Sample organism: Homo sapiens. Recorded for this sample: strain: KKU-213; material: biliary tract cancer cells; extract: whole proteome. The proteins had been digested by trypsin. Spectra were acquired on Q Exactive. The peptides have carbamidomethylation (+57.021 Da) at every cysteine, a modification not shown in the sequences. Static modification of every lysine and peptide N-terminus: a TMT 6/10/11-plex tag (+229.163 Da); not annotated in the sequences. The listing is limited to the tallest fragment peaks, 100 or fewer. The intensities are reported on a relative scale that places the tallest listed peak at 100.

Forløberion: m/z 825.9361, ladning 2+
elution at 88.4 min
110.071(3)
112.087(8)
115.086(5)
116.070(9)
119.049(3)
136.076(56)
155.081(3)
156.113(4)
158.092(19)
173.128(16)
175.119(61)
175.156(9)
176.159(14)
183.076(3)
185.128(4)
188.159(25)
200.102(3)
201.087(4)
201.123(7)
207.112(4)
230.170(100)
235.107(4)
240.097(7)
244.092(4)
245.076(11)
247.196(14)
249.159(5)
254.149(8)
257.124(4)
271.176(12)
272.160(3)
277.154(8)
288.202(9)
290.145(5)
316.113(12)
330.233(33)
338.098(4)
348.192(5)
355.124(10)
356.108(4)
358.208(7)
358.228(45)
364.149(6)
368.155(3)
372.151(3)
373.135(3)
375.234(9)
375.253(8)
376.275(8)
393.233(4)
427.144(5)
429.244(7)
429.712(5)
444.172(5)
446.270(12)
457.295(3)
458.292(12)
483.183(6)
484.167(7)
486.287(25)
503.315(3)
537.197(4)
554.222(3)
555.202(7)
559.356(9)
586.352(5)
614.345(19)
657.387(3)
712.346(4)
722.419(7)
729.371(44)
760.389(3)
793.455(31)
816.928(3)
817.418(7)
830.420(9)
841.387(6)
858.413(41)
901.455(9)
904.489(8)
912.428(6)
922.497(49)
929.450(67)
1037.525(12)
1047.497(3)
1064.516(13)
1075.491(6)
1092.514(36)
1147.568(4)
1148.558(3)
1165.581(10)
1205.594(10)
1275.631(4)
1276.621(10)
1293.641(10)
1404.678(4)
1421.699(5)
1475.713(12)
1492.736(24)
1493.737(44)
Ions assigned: y1+ 175.119 | y2+ 288.202 | y3+ 375.234 | y4+ 446.270 | y5+ 559.356 | y6+ 722.419 | y7+ 793.455 | y8+ 922.497 | y9+ 1037.525 | y10+ 1165.581 | y11+ 1293.641 | b1+ 358.228 | b2+ 486.287 | b3+ 614.345 | b4+ 729.371 | b5+ 858.413 | b6+ 929.450 | b7+ 1092.514 | b8+ 1205.594 | y1-NH3+ 158.092 | y2-NH3+ 271.176 | y3-NH3+ 358.208 | y4-NH3+ 429.244 | y8-H2O+ 904.489 | y10-H2O+ 1147.568 | y10-NH3+ 1148.558 | y11-H2O+ 1275.631 | b4-NH3+ 712.346 | b5-NH3+ 841.387 | b6-NH3+ 912.428 | b7-NH3+ 1075.491 | a1+ 330.233 | a2+ 458.292 | a3+ 586.352 | a5+ 830.420 | a6+ 901.455 | a7+ 1064.516 | precursor-H2O++ 816.928 | precursor-NH3++ 817.418 | SL-CO internal 173.128 | EA-H2O internal 183.076 | LA internal 185.128 | EA internal 201.087 | SL internal 201.123 | AY-CO internal 207.112 | AY internal 235.107 | QD internal 244.092 | DE internal 245.076 | YL-CO internal 249.159 | LAS-H2O internal 254.149 | QQ internal 257.124 | LAS internal 272.160 | YL internal 277.154 | DEA internal 316.113 | AYL internal 348.192 | QDE-H2O internal 355.124 | EAY internal 364.149 | QQD internal 372.151 | QDE internal 373.135 | QDEA internal 444.172 | R-NH3 immonium 112.087 | Y immonium 136.076 | intact tag 230.170
Candidate: QQQDEAYLASLR
Conf.: 0.99
Modified residues: only the fixed ones; Precursor error: +0.0 ppm; Bond coverage: 11 of 11; Source protein: FAS-associated factor 2 (FAF2, Q96CS3); Residues: 291-302; Protein's organism: Homo sapiens; Residues the ladder does not order: none